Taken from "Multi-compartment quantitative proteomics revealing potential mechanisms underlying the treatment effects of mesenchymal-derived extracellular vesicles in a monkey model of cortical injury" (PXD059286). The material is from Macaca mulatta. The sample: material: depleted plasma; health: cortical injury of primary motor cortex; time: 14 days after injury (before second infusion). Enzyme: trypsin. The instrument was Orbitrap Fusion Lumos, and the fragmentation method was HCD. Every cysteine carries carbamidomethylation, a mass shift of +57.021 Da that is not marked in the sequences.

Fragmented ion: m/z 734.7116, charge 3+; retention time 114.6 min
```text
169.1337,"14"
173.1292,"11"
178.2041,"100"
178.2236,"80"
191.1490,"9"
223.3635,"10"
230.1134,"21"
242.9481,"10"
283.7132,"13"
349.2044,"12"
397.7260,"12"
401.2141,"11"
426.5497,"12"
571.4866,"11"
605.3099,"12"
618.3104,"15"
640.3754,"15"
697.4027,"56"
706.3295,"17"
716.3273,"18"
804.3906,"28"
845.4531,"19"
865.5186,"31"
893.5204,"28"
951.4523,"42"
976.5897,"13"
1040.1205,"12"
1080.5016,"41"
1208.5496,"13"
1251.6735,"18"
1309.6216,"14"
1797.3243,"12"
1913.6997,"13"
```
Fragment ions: 618.3104 -> y5 | 804.3906 -> y6 | 951.4523 -> y7 | 1080.5016 -> y8 | 1208.5496 -> y9 | 1309.6216 -> y10 | 640.3754 -> b5 | 697.4027 -> b6 | 349.2044 -> b6^2 | 397.7260 -> b7^2 | 893.5204 -> b8 | 1251.6735 -> b11
Putative IDs: {"LREQLGPVTQEFWDNLEK": "confident"}
Modifications: none
Elemental formula: C99H152N26O31
Matched intensity: 40%
Species: Macaca mulatta